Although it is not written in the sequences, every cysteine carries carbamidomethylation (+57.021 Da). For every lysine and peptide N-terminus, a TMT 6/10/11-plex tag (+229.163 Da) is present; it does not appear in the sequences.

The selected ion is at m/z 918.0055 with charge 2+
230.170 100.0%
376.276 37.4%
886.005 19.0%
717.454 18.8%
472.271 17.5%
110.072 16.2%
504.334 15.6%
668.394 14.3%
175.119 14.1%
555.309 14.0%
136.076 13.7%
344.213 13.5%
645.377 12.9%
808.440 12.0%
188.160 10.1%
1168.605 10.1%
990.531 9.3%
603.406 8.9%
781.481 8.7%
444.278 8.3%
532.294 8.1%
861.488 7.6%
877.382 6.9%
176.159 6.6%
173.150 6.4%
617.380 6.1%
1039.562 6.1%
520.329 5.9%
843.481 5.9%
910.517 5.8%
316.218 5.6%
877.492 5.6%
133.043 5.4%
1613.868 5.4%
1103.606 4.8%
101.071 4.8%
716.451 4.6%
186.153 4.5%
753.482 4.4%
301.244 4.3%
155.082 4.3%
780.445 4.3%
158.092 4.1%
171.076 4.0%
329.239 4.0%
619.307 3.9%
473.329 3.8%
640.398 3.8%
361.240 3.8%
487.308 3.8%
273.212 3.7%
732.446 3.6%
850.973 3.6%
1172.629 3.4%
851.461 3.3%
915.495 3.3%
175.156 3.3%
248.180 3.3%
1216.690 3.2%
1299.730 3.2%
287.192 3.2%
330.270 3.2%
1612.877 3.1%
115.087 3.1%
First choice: NQM[Oxidation]LIEEEVQK, 0.99
Elemental formula: C73[13C]8H137N17[15N]2O26S
Bonds covered: 10 of 10
Protein: Ubiquitin carboxyl-terminal hydrolase isozyme L5 (Uchl5, Q9WUP7)
Organism: Mus musculus
Annotated peaks: 230.17 is cleaved tag | 376.28 is y1 | 886.01 is prec-CH4SO^2+ | 472.27 is b2 | 504.33 is y2 | 668.39 is b4-CH4SO | 555.31 is b3-CH4SO | 344.21 is b1 | 1168.61 is b8-CH4SO | 990.53 is y6 | 603.41 is y3 | 781.48 is b5-CH4SO | 444.28 is a2 | 861.49 is y5 | 1039.56 is b7-CH4SO | 843.48 is y5-H2O | 910.52 is b6-CH4SO | 316.22 is a1 | 1103.61 is y7 | 101.07 is Q immonium | 619.31 is b3 | 487.31 is y2-NH3 | 732.45 is y4 | 1216.69 is y8 | 1299.73 is y9-CH4SO

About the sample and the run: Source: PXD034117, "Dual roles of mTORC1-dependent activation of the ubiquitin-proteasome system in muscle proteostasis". Taxonomy: Mus musculus. Sample details: material: skeletal muscle. Digestion of the proteins employed trypsin. Note that the instrument was Q Exactive HF.